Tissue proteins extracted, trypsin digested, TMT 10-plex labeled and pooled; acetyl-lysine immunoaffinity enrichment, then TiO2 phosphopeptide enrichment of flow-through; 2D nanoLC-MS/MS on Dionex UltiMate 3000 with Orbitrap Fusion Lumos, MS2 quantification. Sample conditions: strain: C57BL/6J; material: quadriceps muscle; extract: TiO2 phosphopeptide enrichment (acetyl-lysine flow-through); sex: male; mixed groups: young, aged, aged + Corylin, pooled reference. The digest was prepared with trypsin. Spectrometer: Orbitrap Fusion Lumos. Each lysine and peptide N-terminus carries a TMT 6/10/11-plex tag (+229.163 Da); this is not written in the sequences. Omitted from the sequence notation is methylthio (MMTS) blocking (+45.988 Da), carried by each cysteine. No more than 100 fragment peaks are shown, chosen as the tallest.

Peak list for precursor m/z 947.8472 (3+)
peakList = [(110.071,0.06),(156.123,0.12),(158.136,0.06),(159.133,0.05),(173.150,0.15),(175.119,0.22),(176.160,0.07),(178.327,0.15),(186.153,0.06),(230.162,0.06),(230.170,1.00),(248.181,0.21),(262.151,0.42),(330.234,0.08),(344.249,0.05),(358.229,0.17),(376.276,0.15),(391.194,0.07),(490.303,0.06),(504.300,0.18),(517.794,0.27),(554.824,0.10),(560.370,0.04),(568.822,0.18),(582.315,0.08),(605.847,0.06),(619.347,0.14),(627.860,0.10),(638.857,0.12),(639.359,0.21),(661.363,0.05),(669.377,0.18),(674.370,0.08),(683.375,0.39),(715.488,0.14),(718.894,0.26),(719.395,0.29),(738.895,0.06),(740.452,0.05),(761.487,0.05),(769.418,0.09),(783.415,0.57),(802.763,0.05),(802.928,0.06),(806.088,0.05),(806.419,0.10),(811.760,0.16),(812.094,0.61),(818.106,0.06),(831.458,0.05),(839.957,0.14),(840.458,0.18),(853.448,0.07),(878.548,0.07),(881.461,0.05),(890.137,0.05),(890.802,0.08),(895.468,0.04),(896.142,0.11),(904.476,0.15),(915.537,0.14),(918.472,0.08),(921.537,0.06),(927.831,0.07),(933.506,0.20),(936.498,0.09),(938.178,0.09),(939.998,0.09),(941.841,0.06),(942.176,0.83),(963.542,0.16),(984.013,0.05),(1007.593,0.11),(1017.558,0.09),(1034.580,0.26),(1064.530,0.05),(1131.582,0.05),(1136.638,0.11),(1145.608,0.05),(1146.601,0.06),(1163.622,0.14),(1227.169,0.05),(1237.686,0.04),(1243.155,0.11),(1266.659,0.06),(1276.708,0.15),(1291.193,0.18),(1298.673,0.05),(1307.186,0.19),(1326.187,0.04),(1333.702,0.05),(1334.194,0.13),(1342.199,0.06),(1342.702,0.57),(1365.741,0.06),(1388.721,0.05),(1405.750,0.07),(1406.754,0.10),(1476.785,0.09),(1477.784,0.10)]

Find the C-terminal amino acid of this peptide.
That is arginine (R).

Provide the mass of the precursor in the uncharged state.
The value is 2840.520 Da, the product of (m/z − 1.00728) and 3.

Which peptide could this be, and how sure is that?
* QKYEETQAELEASQKESR (prob. 99%)

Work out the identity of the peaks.
- 230.170: tag ion
- 942.176: parent-NH3+++
- 783.415: b9++
- 262.151: y2
- 683.375: b7++
- 719.395: b8++ iso1
- 517.794: y7++
- 1034.580: y7
- 718.894: b8++
- 175.119: y1
- 504.300: b4++
- 568.822: b5++
- 840.458: b10++ iso1
- 358.229: b1
- 963.542: y6
- 904.476: b11++
- 1276.708: y9
- 715.488: b2
- 619.347: b6++
- 839.957: b10++
- 1163.622: y8
- 638.857: y9++
- 1136.638: b5
- 1007.593: b4
- 1477.784: y11 iso1
- 1406.754: y10 iso1
- 1476.785: y11
- 1017.558: y7-NH3
- 939.998: b12++
- 674.370: b7-H2O++
- 582.315: y8++
- 330.234: a1
- 1405.750: y10
- 391.194: y3
- 878.548: b3
- 853.448: y13++
- 802.928: y12++
- 738.895: y11++
- 941.841: parent-H2O+++
- 1365.741: b7
- 1146.601: y8-NH3
- 1145.608: y8-H2O
- 1388.721: y10-NH3
- 1237.686: b6
- 895.468: b11-H2O++

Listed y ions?
y1, y2, y3, y6, y7, y8, y9, y10, y11, y12 and y13.

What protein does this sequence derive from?
Myosin-4 (Myh4, Q5SX39), residues 1462 to 1479.